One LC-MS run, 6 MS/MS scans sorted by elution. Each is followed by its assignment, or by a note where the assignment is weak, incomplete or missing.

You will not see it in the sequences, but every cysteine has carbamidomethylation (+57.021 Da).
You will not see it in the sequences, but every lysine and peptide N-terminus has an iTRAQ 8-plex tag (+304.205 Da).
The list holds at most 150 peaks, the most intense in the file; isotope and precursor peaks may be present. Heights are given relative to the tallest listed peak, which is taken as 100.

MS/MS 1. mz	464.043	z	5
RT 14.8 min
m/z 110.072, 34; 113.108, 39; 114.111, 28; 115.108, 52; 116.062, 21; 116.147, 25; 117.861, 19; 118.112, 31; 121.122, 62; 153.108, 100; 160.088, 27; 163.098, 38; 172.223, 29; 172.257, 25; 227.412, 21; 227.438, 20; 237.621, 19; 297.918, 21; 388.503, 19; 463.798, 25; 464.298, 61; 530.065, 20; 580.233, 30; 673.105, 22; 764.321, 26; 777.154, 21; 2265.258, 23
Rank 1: none found
Observed mass: 2315.179 Da

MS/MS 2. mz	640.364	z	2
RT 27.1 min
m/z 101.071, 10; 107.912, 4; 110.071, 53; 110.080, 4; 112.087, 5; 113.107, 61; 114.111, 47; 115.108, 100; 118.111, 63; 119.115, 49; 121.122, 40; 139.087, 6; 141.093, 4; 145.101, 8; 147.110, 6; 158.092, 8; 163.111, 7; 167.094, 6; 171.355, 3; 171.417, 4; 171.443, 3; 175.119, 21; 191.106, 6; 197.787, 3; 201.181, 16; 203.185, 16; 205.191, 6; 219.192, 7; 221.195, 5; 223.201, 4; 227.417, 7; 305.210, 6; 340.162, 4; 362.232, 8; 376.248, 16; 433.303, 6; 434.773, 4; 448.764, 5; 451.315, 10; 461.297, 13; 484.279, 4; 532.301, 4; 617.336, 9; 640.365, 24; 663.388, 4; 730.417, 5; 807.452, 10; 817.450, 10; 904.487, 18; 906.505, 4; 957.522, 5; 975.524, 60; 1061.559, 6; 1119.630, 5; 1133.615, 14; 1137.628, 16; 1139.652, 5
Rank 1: ASSLSGVQAR, probability 95%
Modified residues: only the fixed ones | Monoisotopic mass: 1278.7199 Da | Observed mass: 1278.713 Da
Peak identities: 101.07: immonium Q | 112.09: immonium R-NH3 | 113.11: reporter ion | 114.11: reporter ion | 115.11: reporter ion | 118.11: reporter ion | 119.12: reporter ion | 121.12: reporter ion | 158.09: y1-NH3 | 175.12: y1 | 305.21: whole tag | 376.25: b1 | 532.30: b3-H2O | 617.34: y6 | 640.37: precursor^2 | 663.39: b4 | 730.42: y7 | 807.45: b6 | 817.45: y8 | 904.49: y9 | 906.51: b7

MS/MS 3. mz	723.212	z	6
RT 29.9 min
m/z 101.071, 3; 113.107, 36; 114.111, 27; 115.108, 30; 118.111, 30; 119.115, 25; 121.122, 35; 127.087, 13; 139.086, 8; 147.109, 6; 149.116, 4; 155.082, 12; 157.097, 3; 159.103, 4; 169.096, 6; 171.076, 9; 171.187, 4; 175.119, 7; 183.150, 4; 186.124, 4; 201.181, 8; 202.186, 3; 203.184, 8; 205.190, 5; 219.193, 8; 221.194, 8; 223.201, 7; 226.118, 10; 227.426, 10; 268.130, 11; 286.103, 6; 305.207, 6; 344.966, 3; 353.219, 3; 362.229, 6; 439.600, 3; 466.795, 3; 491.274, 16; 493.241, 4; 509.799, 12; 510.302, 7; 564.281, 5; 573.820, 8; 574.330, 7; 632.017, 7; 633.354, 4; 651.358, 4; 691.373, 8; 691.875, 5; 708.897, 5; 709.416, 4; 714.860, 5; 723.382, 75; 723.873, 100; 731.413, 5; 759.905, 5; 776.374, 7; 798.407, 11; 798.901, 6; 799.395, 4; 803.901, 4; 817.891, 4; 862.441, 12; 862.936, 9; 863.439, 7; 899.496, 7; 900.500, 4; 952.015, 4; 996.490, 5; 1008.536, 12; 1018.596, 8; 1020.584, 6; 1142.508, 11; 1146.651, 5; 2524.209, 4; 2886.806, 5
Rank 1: unknown
Observed mass: 4333.228 Da

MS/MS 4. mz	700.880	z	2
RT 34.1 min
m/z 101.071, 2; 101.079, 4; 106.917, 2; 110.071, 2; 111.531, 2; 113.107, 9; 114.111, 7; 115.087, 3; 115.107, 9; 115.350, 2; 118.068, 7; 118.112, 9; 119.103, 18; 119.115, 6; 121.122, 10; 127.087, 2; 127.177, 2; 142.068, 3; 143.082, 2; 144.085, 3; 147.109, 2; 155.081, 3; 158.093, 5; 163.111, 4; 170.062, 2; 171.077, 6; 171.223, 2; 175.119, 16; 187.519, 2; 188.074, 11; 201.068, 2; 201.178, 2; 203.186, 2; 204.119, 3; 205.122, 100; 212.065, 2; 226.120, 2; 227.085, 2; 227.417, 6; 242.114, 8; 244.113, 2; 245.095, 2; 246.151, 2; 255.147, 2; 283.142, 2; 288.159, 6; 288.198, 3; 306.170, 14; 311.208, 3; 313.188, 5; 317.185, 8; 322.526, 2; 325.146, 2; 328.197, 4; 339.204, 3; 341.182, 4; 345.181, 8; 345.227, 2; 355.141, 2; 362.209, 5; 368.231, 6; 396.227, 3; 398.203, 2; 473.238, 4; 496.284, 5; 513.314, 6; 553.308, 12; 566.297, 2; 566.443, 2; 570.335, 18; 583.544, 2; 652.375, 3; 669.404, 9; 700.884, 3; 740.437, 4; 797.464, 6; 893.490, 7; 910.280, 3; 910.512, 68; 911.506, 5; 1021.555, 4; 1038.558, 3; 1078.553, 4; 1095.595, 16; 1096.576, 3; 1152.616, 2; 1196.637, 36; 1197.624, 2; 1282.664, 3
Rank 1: none found
Observed mass: 1399.745 Da

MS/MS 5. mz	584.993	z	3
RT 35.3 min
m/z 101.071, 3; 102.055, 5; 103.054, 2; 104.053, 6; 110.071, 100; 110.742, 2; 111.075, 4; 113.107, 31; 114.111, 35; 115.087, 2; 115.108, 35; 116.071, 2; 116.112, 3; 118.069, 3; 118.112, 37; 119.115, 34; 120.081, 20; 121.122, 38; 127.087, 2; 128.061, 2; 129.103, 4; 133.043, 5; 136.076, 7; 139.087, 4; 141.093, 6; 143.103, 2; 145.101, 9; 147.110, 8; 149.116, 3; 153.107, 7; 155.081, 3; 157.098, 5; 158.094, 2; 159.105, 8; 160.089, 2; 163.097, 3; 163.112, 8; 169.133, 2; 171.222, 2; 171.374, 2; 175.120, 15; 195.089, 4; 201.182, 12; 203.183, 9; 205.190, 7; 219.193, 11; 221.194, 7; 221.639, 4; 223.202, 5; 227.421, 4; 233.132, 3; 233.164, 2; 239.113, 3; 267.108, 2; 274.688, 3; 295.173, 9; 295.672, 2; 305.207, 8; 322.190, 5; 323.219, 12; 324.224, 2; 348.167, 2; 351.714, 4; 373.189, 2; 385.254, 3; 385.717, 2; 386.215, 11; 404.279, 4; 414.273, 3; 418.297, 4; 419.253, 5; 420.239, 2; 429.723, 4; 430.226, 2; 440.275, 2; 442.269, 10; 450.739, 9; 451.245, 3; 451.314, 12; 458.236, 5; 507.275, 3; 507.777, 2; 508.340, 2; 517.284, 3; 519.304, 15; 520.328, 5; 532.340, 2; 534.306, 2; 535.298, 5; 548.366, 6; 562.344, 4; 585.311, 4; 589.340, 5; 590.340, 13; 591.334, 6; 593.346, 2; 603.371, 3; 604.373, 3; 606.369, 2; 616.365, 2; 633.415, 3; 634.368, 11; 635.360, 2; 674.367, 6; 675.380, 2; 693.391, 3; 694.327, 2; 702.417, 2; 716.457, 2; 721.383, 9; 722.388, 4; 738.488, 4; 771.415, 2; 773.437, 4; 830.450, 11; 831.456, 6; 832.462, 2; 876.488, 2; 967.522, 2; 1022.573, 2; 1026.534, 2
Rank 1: none found
Observed mass: 1751.957 Da

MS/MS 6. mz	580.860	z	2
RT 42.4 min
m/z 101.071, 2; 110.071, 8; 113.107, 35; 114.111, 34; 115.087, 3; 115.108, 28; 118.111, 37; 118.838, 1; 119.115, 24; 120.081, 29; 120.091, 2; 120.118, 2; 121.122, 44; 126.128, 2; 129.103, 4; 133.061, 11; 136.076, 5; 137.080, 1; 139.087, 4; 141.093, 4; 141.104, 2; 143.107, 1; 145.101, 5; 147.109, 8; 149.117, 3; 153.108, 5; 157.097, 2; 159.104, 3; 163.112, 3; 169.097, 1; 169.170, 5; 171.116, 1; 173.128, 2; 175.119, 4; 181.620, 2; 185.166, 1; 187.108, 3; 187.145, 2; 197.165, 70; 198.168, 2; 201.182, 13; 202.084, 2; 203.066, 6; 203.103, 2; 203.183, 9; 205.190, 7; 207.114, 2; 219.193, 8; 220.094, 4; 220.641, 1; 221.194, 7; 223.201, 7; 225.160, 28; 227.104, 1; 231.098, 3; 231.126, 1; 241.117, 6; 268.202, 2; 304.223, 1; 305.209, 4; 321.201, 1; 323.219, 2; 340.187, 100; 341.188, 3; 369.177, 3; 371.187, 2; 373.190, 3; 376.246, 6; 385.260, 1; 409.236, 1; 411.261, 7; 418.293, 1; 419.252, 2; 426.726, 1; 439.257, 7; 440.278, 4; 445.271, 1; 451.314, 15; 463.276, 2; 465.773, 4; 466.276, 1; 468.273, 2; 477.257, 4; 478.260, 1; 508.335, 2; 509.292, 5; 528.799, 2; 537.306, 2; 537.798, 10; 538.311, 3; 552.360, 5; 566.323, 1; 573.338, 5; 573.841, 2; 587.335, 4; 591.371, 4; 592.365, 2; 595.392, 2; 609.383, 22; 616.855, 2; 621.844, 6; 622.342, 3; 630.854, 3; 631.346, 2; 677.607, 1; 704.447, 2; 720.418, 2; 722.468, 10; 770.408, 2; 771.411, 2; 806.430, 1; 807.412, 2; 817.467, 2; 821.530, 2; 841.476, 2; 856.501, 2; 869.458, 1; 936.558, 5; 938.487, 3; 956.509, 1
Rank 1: none found
Observed mass: 1159.705 Da

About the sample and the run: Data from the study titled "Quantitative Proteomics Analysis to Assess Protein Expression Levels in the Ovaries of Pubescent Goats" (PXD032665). Species: Capra hircus. The study compares ovarian protein abundance between prepubertal and pubertal goats of an indigenous breed to find proteins linked to puberty onset. Left ovaries from three prepubertal and three pubertal goats were labelled with iTRAQ, pooled and analysed together by LC-MS/MS. Experimental condition: strain: Anhui white goat; material: ovary; itraq mix: prepubertal and pubertal ovaries. enzyme=trypsin. Measured on Q Exactive HF.